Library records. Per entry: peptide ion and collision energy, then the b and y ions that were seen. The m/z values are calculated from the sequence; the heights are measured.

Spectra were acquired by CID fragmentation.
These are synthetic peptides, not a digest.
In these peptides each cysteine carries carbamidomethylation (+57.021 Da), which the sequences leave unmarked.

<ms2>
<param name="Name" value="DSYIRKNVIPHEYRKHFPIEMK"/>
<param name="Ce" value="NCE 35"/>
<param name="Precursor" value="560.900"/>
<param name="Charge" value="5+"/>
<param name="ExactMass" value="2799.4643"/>
<Mz>856.440 617.333 635.315 278.153 674.863 728.720 739.385 774.760 545.306 726.883 680.028 662.362 539.279 309.170 450.245 493.259 722.726 591.313 593.332 593.833 451.234 479.214 763.410 441.910 764.401 807.914 634.011 382.704 642.014 808.415 439.230 515.281 407.196 203.066 366.130 812.455 866.809 798.766 877.453 901.460 950.513 318.161 1089.605 395.890 396.224 204.102 326.179 886.466 976.521 301.158 962.517 885.460 293.156 255.141 1019.538 1029.555 1197.645 1218.178 1092.577 1348.719 1083.586 1452.759 1186.658 1262.166 1477.762 1185.656</Mz>
<abundance>999 862 797 755 710 708 644 589 577 544 437 432 420 356 316 300 251 222 221 221 220 198 197 178 170 167 166 156 147 126 117 117 102 89 86 84 65 52 42 35 34 33 31 30 30 22 21 20 19 18 17 16 14 12 11 10 7 3 3 3 2 1 1 1 1 1</abundance>
<annotation>"y13 2+" "y5" "b5" "y2" "y10 2+" "b17 3+" "y11 2+" "y18 3+" "b9 2+" "b12 2+" "y16 3+" "b11 2+" "b13 3+" "y5 2+" "y10 3+" "y11 3+" "y17 3+" "b14 3+" "y9 2+" "b10 2+" "y7 2+" "b4" "b6" "b11 3+" "y6" "y12 2+" "b15 3+" "y6 2+" "y15 3+" "b13 2+" "b7 2+" "y8 2+" "y3" "b2" "b3" "y19 3+" "y20 3+" "b19 3+" "b7" "y7" "b15 2+" "b5 2+" "b9" "y9 3+" "b10 3+" "y3 2+" "b8 3+" "b14 2+" "b8" "y7 3+" "y15 2+" "b21 3+" "b7 3+" "b6 3+" "y16 2+" "y8" "b19 2+" "y19 2+" "b17 2+" "y10" "y17 2+" "b12" "b10" "b20 2+" "y11" "y9"</annotation>
</ms2>

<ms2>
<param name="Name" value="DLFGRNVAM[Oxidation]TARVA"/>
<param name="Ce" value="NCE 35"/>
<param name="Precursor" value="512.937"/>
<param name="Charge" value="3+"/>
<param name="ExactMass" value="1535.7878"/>
<Mz>654.846 437.233 581.311 664.345 229.118 724.377 416.262 376.187 433.208 401.714 561.274 332.676 474.750 368.195 552.801 735.382 873.458 802.421 345.224 674.843 517.309 417.729 596.793 703.352 711.388 589.309 352.180 189.123 295.158 173.116 259.158 834.450 1020.493 1104.594</Mz>
<abundance>999 414 233 139 135 119 59 55 53 51 48 48 47 44 40 38 36 32 31 26 22 21 20 19 12 10 7 7 5 4 4 1 1 1</abundance>
<annotation>"y12 2+" "b8 2+" "y11 2+" "y6" "b2" "b13 2+" "y4" "b3" "b4" "b7 2+" "b10 2+" "y6 2+" "y9 2+" "y7 2+" "y10 2+" "y7" "b8" "b7" "y3" "b12 2+" "y5" "y8 2+" "b11 2+" "b6" "y13 2+" "b5" "b6 2+" "y2" "b5 2+" "y3 2+" "y5 2+" "y8" "b9" "y10"</annotation>
</ms2>

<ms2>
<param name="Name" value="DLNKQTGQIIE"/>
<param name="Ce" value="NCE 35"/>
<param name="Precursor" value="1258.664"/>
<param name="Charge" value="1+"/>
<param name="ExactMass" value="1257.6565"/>
<Mz>998.527 599.315 1111.611 885.442 700.362 471.256 916.510 788.415 1143.637 757.384 1030.553 660.356 559.309 502.287 374.229</Mz>
<abundance>999 552 443 374 271 183 173 155 139 134 114 73 19 19 3</abundance>
<annotation>"b9" "b5" "b10" "b8" "b6" "b4" "y8" "y7" "y10" "b7" "y9" "y6" "y5" "y4" "y3"</annotation>
</ms2>

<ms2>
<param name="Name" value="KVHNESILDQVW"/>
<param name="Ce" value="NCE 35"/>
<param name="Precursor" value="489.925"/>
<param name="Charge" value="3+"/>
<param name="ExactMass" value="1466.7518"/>
<Mz>632.338 205.097 304.166 461.261 518.775 404.719 547.251 432.224 660.335 921.515 695.347 1036.542 608.315 348.177 479.272 773.419 365.230 808.431 670.336 228.171 620.801 1164.601 183.118 240.140 860.451</Mz>
<abundance>999 515 40 21 17 16 6 6 4 4 4 4 3 3 3 3 3 3 2 2 1 1 1 1 1</abundance>
<annotation>"b11 2+" "y1" "y2" "b8 2+" "b9 2+" "b7 2+" "y4" "y3" "y5" "b8" "b6" "b9" "b5" "b6 2+" "b4" "y6" "b3" "b7" "y11 2+" "b2" "y10 2+" "b10" "b3 2+" "b4 2+" "y7"</annotation>
</ms2>

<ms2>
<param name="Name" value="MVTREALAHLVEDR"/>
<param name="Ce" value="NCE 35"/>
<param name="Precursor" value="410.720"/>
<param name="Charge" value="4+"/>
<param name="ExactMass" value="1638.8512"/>
<Mz>503.611 231.116 505.266 518.257 476.764 401.218 419.188 316.174 374.874 290.146 631.341 436.905 512.283 561.808 420.222 175.119 384.704 384.872 489.254 450.911 337.180 344.676 576.804 611.342 309.157 872.466 318.179 341.858 488.265 332.164 688.345 617.308 244.636 280.484 768.400 801.429 210.098 705.378 145.577 952.521 733.377</Mz>
<abundance>999 56 50 39 35 27 23 19 18 17 16 16 16 14 14 13 12 12 10 9 9 9 7 6 5 4 4 4 3 3 3 2 2 2 1 1 1 1 1 1 1</abundance>
<annotation>"y13 3+" "b2" "b9 2+" "y4" "y8 2+" "b7 2+" "y3" "y5 2+" "b10 3+" "y2" "y5" "y11 3+" "y9 2+" "b10 2+" "y7 2+" "y1" "y6 2+" "y10 3+" "b13 3+" "b12 3+" "b9 3+" "b6 2+" "y10 2+" "b11 2+" "b5 2+" "b8" "y8 3+" "y9 3+" "b4" "b3" "b6" "b5" "b4 2+" "y7 3+" "y6" "b7" "y3 2+" "y12 2+" "y2 2+" "y8" "b13 2+"</annotation>
</ms2>